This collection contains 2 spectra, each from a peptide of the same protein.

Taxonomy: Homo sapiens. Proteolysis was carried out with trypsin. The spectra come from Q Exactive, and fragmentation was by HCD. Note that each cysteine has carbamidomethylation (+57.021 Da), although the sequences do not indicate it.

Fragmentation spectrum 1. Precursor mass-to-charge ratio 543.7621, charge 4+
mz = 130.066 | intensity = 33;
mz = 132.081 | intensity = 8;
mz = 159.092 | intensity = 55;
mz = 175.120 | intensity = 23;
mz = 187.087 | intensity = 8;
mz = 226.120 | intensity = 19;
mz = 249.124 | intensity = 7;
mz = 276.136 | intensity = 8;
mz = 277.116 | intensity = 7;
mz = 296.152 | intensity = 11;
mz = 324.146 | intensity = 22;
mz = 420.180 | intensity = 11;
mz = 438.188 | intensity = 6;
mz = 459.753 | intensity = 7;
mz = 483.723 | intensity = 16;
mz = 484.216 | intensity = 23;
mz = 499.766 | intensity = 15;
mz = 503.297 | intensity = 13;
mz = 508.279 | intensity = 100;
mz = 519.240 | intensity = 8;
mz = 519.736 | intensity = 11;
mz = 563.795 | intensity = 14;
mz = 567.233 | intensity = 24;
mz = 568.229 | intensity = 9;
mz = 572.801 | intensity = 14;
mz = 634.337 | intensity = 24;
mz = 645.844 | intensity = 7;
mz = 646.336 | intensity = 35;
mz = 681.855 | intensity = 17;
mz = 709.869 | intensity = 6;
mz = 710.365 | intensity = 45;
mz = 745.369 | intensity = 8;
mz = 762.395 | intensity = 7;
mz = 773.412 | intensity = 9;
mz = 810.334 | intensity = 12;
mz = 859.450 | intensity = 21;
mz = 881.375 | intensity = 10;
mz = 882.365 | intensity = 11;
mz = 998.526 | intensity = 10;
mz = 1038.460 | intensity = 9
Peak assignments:
m/z 175.120: y(1) +R
m/z 459.753: y(7)++
m/z 508.279: y(8)++ +P
m/z 572.801: y(9)++ +Q(+0.98)
m/z 646.336: y(10)++ +F
m/z 681.855: y(11)++ +A
m/z 710.365: y(12)++ +G
m/z 324.146: b(2) +HW
m/z 438.188: b(3) +N
m/z 567.233: b(4) +E
m/z 810.334: b(6) +WG
m/z 881.375: b(7) +A
m/z 773.412: y(6)-NH3
m/z 998.526: y(8)-NH3
m/z 499.766: y(8)-NH3++
m/z 563.795: y(9)-H2O++
m/z 420.180: b(3)-H2O
m/z 296.152: a(2)
m/z 226.120: int. PQ
m/z 276.136: int. GAF
m/z 159.092: W immonium
Possible identities: {"HWNEWGAFQ(+0.98)PQMQSLRR": 0.99}

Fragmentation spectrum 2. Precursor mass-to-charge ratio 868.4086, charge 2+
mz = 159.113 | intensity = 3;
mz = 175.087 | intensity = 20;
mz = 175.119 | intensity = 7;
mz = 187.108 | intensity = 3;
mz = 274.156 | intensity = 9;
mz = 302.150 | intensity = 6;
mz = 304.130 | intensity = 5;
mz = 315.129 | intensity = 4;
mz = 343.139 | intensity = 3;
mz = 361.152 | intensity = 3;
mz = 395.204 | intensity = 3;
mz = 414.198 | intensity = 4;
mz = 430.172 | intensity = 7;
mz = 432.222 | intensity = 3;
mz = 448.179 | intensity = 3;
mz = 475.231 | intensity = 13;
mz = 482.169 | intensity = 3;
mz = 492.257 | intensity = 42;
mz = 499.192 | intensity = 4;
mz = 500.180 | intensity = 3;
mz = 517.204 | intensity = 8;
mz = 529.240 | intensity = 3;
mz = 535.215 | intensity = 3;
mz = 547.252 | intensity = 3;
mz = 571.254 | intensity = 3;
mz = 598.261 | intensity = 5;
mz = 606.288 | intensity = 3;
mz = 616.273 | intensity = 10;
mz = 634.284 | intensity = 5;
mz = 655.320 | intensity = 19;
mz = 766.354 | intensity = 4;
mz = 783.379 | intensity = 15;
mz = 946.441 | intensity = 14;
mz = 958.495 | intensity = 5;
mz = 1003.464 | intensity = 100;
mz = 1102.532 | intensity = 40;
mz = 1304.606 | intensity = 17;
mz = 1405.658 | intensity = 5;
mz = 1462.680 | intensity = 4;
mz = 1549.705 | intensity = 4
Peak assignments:
m/z 175.119: y(1) +R
m/z 395.204: y(3) +GY
m/z 492.257: y(4) +P
m/z 655.320: y(5) +Y
m/z 783.379: y(6) +Q
m/z 946.441: y(7) +Y
m/z 1003.464: y(8) +G
m/z 1102.532: y(9) +V
m/z 1304.606: y(10) +W(+15.99)
m/z 1405.658: y(11) +T
m/z 1462.680: y(12) +G
m/z 1549.705: y(13) +S
m/z 187.108: b(2) +VS
m/z 634.284: b(6)
m/z 475.231: y(4)-NH3
m/z 766.354: y(6)-NH3
m/z 414.198: b(5)-H2O
m/z 616.273: b(6)-H2O
m/z 159.113: a(2)
m/z 606.288: a(6)
m/z 274.156: int. W(+15.99)V-CO
m/z 302.150: int. W(+15.99)V
m/z 304.130: int. TW(+15.99)
m/z 343.139: int. GTW(+15.99)-H2O
m/z 361.152: int. GTW(+15.99)
Possible identities: {"VSSGTW(+15.99)VGYQYPGYR": 0.90}

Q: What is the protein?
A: Beta-crystallin B1 (CRYBB1, P53674).

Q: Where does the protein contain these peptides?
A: VSSGTWVGYQYPGYR (188-202), HWNEWGAFQPQMQSLRR (215-231).

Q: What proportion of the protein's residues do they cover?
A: They cover 32 of 252 residues (13%).